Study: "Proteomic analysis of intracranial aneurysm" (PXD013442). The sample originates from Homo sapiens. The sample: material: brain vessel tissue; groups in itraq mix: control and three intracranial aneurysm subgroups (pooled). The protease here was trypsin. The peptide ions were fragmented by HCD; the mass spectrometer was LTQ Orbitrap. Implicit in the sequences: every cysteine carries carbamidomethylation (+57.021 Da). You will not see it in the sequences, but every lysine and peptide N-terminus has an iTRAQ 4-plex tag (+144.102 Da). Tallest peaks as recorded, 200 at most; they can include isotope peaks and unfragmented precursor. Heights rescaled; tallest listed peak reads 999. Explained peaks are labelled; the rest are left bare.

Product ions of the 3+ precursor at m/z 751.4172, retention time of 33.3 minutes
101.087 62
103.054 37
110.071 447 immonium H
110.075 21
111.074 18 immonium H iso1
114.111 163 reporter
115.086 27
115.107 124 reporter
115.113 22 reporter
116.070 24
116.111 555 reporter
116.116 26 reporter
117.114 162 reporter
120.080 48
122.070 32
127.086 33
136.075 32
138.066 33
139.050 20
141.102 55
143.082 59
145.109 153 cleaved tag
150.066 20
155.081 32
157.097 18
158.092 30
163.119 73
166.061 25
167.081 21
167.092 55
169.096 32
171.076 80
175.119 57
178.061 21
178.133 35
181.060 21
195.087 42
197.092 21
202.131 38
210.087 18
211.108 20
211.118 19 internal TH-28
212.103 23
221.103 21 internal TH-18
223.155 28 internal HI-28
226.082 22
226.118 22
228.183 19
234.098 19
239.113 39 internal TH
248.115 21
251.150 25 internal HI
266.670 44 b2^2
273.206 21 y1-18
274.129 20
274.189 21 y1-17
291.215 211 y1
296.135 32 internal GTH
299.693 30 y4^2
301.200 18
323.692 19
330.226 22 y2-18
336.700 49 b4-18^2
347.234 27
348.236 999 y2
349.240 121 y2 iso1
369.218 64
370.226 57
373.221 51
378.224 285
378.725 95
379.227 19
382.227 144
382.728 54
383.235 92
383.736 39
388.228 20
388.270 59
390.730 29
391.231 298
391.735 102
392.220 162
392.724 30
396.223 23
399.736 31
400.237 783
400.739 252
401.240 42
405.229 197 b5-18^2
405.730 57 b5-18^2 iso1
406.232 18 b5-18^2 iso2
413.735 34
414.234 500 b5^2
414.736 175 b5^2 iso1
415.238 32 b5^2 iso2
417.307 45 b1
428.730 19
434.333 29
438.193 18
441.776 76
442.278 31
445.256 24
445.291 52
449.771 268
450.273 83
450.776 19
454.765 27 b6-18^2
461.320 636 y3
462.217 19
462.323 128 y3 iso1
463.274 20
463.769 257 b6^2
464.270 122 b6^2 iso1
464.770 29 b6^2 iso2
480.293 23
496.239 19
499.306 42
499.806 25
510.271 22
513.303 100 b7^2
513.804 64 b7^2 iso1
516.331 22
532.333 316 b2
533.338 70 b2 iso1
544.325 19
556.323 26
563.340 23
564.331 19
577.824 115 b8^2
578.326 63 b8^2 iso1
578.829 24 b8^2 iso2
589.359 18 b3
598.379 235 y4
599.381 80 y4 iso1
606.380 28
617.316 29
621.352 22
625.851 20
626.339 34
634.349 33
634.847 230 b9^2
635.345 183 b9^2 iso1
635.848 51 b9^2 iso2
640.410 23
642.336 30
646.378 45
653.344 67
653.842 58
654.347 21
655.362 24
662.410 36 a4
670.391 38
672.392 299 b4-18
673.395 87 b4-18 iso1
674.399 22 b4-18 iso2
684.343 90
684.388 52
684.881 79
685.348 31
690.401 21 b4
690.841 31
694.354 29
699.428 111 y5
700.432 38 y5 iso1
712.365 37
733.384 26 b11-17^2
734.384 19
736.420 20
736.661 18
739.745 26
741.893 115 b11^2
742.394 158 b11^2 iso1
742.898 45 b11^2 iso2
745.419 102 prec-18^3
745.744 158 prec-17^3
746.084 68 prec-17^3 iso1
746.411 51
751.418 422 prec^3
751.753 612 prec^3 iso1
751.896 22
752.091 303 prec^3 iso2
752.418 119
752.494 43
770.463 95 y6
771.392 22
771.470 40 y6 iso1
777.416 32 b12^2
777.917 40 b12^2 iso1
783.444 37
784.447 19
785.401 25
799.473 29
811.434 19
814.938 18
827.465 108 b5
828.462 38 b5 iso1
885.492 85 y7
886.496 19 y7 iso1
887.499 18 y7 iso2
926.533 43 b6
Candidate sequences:
1) KDGTHVVENVDATHIGK: 99%
Formula: C89[13C]9H162N27[15N]3O30; Calculated monoisotopic mass: 2251.2286 Da; Matched intensity: 62%; Cleavages seen: 16 of 16; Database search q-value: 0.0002; From protein: Coagulation factor XIII A chain (F13A1, P00488); Protein positions: 447-463; Organism: Homo sapiens; Observed mass: 2251.230 Da; Order not fixed by the main ion series: none